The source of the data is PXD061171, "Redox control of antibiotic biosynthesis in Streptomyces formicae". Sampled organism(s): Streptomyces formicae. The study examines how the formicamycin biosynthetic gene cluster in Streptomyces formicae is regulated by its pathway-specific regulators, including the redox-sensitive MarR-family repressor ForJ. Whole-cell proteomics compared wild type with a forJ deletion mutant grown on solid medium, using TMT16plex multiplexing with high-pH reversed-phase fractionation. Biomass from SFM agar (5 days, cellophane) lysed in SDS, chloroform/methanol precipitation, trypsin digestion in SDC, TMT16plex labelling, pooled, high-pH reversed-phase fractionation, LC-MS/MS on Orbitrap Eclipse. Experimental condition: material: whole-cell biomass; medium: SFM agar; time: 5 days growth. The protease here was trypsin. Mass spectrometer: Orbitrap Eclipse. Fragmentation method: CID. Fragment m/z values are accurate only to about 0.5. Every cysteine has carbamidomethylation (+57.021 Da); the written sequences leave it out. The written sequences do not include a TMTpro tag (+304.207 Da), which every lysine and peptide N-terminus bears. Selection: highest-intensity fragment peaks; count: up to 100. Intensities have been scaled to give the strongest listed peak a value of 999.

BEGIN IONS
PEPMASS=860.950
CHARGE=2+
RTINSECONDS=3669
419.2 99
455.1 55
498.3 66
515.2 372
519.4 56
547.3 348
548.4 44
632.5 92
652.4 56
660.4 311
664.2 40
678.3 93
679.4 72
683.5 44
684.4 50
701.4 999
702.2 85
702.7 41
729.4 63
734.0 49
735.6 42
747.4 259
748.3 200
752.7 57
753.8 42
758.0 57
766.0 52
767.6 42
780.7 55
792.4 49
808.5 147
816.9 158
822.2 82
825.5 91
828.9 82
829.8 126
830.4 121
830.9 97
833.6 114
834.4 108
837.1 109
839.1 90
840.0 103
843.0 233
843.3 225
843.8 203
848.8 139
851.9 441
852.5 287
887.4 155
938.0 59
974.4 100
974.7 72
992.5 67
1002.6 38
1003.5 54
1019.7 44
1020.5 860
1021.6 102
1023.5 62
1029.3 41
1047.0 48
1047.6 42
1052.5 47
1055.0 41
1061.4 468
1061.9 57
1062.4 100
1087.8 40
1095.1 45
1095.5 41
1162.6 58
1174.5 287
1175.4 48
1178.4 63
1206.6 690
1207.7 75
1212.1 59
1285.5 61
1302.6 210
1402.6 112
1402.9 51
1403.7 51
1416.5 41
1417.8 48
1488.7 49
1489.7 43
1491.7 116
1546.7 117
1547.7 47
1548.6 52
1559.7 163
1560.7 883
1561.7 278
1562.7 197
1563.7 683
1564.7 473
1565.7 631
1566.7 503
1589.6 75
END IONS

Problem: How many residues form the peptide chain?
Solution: It contains 13 residues.

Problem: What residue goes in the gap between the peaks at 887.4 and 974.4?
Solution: The gap is 87.0, which matches serine (S), residue mass 87.0.

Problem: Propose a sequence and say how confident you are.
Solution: NQISSGEWPVGSR (99%)

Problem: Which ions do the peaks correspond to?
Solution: b1 (419.2); y5-NH3 (498.3); y5 (515.2); a2 (519.4); b2 (547.3); b2+i (548.4); a3 (632.5); b3 (660.4); y6 (701.4); y6+i (702.2); b4-H2O (729.4); b4 (747.4); y7 (830.4); parent-H2O^2 (851.9); y8 (887.4); y9 (974.4); a7 (992.5); b7-H2O (1002.6); b7-NH3 (1003.5); b7 (1020.5); b7+i (1021.6); y10 (1061.4); y11 (1174.5); y11+i (1175.4); b8 (1206.6); b8+i (1207.7); y12 (1302.6); b12 (1546.7); b12+i (1547.7)

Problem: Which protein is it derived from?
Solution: Putative biotin regulatory protein BioR (GntR family) (KY5_1717, A0A291Q5H3), residues 21 to 33.